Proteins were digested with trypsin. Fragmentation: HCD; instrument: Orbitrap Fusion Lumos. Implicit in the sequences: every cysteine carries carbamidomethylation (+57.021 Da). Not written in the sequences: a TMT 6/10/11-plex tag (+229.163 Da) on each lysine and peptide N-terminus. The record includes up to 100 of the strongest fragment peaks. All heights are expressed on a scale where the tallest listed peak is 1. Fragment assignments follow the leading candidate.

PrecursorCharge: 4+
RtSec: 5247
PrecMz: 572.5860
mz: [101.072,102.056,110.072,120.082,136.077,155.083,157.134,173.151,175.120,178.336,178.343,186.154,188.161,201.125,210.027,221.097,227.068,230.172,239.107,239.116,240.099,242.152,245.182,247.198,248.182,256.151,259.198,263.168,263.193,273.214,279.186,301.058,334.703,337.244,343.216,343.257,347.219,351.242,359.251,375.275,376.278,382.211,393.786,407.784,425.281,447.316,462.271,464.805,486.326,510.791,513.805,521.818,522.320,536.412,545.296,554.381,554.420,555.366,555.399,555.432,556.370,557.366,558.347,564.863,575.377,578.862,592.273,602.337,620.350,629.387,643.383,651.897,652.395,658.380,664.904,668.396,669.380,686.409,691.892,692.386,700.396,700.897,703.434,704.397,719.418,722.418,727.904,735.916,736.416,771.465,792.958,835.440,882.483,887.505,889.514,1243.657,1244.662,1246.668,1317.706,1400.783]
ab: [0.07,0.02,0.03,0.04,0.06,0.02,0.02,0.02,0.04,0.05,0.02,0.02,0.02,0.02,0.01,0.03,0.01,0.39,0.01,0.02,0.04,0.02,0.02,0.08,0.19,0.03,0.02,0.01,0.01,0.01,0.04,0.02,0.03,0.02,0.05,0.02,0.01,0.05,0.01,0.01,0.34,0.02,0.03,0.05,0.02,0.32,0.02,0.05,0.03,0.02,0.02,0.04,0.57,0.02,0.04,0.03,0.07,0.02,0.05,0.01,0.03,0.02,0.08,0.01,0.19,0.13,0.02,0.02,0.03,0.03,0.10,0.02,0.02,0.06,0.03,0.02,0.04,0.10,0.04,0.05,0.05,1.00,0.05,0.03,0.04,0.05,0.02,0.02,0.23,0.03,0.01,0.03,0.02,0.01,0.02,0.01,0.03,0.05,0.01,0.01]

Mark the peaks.
y1 +K at 376.278, y2 +A at 447.316, y3 +Q at 575.377, y4 +Q at 703.434, b2^2 +NK at 351.242, b3^2 +L at 407.784, b4^2 +N at 464.805, b5^2 +D at 522.320, b6^2 +L at 578.862, b7^2 +E at 643.383, b8 +D at 1400.783, b8^2 at 700.897, b9^2 +A at 736.416, b10^2 +L at 792.958, y1-NH3 at 359.251, y3-H2O at 557.366, y3-NH3 at 558.347, y4-NH3 at 686.409, b5-NH3^2 at 513.805, b8-H2O^2 at 691.892, b8-NH3^2 at 692.386, b9-NH3^2 at 727.904, internal LQ at 242.152, imm Q at 101.072, imm E at 102.056, whole tag at 230.172

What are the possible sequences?
NKLNDLEDALQQAK (prob. 99%)